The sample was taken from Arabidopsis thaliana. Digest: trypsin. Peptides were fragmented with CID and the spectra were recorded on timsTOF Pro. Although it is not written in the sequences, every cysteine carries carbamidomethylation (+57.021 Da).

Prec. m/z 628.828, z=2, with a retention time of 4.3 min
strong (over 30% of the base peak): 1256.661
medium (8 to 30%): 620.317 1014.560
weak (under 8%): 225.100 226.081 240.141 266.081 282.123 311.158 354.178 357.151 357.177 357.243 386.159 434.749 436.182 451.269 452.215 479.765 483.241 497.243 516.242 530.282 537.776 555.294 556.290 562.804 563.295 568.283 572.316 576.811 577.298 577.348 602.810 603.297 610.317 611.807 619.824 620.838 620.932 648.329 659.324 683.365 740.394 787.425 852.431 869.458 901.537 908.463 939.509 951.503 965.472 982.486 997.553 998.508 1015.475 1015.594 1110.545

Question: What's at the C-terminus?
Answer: Lysine (K).

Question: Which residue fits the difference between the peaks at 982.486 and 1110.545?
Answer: The residue matching the gap of 128.059 is glutamine (Q), residue mass 128.059.

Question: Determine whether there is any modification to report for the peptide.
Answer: None to report.

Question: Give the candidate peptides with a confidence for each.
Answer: NQGGIGRGQGGQK - 0.99

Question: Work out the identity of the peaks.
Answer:
225.100 → b2-H2O
226.081 → b2-NH3
282.123 → b3-H2O
357.151 → b4
483.241 → b11-NH3²⁺
563.295 → y12-NH3²⁺
619.824 → precursor-H2O²⁺
620.317 → precursor-NH3²⁺
683.365 → b7
740.394 → b8
787.425 → y8
965.472 → b11-NH3
982.486 → b11
1014.560 → y11
1110.545 → b12
1256.661 → precursor

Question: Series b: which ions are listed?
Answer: b4, b7, b8, b11 and b12.

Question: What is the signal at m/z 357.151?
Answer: m/z 357.151 = b4; the first 4 residues (NQGG), charge 1+.